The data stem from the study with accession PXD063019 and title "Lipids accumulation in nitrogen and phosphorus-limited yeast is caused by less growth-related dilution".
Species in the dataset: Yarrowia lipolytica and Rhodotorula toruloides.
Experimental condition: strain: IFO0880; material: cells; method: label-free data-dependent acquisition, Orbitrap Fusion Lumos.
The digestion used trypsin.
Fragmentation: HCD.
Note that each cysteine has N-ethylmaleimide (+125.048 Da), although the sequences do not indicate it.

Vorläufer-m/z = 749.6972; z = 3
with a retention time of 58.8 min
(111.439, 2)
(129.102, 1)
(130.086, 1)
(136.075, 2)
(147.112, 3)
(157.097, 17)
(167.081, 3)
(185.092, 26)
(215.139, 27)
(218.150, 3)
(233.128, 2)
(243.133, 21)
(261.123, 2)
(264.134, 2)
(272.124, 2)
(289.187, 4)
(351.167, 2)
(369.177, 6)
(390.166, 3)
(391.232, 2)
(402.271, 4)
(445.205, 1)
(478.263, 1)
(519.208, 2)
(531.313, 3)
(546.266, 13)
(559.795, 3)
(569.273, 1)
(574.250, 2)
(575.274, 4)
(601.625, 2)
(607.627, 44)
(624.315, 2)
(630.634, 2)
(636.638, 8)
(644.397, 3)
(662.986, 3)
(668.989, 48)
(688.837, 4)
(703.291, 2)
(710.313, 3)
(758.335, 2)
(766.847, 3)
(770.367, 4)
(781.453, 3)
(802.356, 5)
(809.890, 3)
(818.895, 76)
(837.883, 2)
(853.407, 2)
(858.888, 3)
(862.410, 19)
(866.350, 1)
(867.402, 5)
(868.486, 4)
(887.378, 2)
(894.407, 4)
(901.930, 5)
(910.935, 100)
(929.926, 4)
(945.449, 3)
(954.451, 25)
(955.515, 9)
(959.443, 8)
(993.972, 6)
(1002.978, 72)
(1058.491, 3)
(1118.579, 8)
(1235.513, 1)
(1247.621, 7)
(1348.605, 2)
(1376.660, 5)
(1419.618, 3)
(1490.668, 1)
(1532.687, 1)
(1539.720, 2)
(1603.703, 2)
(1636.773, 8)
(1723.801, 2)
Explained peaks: 147.112 = y(1) +K | 218.150 = y(2) +A | 289.187 = y(3) +A | 402.271 = y(4) +L | 531.313 = y(5) +Q[Deamidated] | 644.397 = y(6) +L | 781.453 = y(7) +H | 391.232 = y(7)++ | 868.486 = y(8) +S | 955.515 = y(9) +S | 478.263 = y(9)++ | 1118.579 = y(10) +Y | 559.795 = y(10)++ | 1247.621 = y(11) +E | 624.315 = y(11)++ | 1376.660 = y(12) +E | 688.837 = y(12)++ | 1539.720 = y(13) +Y | 770.367 = y(13)++ | 1636.773 = y(14) +P | 818.895 = y(14)++ | 1723.801 = y(15) +S | 862.410 = y(15)++ | 910.935 = y(16)++ +P | 954.451 = y(17)++ +S | 636.638 = y(17)+++ | 1002.978 = y(18)++ +P | 668.989 = y(18)+++ | 243.133 = b(2) +IE | 1603.703 = b(14) | 802.356 = b(14)++ | 858.888 = b(15)++ +L | 129.102 = y(1)-H2O | 130.086 = y(1)-NH3 | 809.890 = y(14)-H2O++ | 901.930 = y(16)-H2O++ | 945.449 = y(17)-H2O++ | 993.972 = y(18)-H2O++ | 1058.491 = y(19)-H2O++ | 853.407 = b(8)-H2O | 215.139 = a(2) | 157.097 = internal PS-CO | 167.081 = internal PS-H2O | 185.092 = internal PS | 233.128 = internal PY-CO | 261.123 = internal PY | 272.124 = internal SPS | 369.177 = internal PSPS | 390.166 = internal PYE | 445.205 = internal PSPY | 519.208 = internal PYEE | 574.250 = internal PSPYE | 703.291 = internal PSPYEE | 136.075 = imm Y
Proposed sequence: IEPSPSPYEEYSSHLQ[Deamidated]LAAK (confident)
PTMs: deamidation on Q16 | Calculated monoisotopic mass: 2246.0743 Da | Error: -2.0 ppm | Intensity explained: 83% | Cleavages seen: 18 of 19 | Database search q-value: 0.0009 | Protein match: Small ribosomal subunit protein uS5 (FGENESH: predicted gene_3.548, A0A061AXW8) | Species: Rhodotorula toruloides | Measured neutral mass: 2246.070 Da